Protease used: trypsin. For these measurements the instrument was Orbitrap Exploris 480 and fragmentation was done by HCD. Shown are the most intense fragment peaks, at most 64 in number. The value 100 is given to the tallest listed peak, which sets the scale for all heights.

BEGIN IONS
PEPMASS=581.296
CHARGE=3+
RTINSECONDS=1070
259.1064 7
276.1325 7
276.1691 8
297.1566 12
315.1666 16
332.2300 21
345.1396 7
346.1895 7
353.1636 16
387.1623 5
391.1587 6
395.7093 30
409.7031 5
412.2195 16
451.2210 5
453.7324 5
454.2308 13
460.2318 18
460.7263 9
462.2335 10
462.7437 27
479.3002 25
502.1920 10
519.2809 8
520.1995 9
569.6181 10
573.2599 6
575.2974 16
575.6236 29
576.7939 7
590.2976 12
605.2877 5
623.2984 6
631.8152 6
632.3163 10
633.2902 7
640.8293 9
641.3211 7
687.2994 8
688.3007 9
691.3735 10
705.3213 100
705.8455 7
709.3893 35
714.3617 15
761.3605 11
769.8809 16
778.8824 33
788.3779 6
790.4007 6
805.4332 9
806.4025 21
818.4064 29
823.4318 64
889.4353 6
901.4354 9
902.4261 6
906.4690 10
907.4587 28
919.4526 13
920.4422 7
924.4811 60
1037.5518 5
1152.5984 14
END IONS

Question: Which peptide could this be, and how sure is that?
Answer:
1) GKEFQDITNETFKGK (prob. 99%)

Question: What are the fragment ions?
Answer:
  332.2300 y3 +KGK
  479.3002 y4 +F
  709.3893 y6 +ET
  823.4318 y7 +N
  412.2195 y7++
  924.4811 y8 +T
  462.7437 y8++
  1037.5518 y9 +I
  519.2809 y9++
  1152.5984 y10 +D
  576.7939 y10++
  640.8293 y11++ +Q
  714.3617 y12++ +F
  778.8824 y13++ +E
  315.1666 b3 +GKE
  462.2335 b4 +F
  590.2976 b5 +Q
  705.3213 b6 +D
  353.1636 b6++
  818.4064 b7 +I
  409.7031 b7++
  919.4526 b8 +T
  460.2318 b8++
  769.8809 b13++
  691.3735 y6-H2O
  346.1895 y6-H2O++
  806.4025 y7-NH3
  906.4690 y8-H2O
  907.4587 y8-NH3
  453.7324 y8-H2O++
  454.2308 y8-NH3++
  631.8152 y11-H2O++
  632.3163 y11-NH3++
  705.8455 y12-NH3++
  297.1566 b3-H2O
  688.3007 b6-NH3
  901.4354 b8-H2O
  902.4261 b8-NH3
  451.2210 b8-H2O++
  623.2984 b11-H2O++
  761.3605 b13-NH3++
  575.2974 parent-H2O+++
  575.6236 parent-NH3+++
  276.1325 int. FQ
  276.1691 int. FK
  345.1396 int. TNE
  391.1587 int. FQD

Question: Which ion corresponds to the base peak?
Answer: The ion at m/z 705.3213 is b6, corresponding to the first 6 residues (GKEFQD), charge 1+.

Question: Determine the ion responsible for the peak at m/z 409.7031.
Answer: The m/z 409.7031 peak is b7++, meaning the first 7 residues (GKEFQDI), charge 2+.